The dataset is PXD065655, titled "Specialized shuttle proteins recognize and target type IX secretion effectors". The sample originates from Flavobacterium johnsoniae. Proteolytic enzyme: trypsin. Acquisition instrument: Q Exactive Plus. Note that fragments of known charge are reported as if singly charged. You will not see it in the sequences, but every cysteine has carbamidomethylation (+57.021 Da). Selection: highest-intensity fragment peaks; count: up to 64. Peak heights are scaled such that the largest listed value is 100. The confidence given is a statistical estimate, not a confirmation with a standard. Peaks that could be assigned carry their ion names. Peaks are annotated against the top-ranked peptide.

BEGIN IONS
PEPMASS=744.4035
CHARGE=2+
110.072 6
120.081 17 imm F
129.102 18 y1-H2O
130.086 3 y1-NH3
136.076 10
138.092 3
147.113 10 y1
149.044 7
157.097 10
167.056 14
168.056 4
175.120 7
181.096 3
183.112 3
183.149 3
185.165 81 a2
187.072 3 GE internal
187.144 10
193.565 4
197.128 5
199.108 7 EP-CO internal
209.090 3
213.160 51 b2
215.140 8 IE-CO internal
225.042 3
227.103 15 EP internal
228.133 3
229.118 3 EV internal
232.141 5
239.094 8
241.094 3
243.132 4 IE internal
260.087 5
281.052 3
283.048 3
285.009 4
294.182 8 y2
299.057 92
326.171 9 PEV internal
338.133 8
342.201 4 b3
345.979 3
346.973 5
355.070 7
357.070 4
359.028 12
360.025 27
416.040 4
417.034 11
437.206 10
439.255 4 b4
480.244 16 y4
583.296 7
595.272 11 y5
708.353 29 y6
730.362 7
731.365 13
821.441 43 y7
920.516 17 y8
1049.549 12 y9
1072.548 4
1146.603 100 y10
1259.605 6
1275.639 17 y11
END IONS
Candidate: VIEPEVLLDGEFK - 0.99
Elemental formula: C69H110N14O22 | Theoretical neutral mass: 1486.7919 Da | Bond coverage: 10 of 12 | Protein match: Secreted protein (BKM63_15795, A0A1J7CHU9) | Taxon: Flavobacterium johnsoniae | Precursor neutral mass: 1486.792 Da | Stretches of unproven order: V1-I2, G10-E11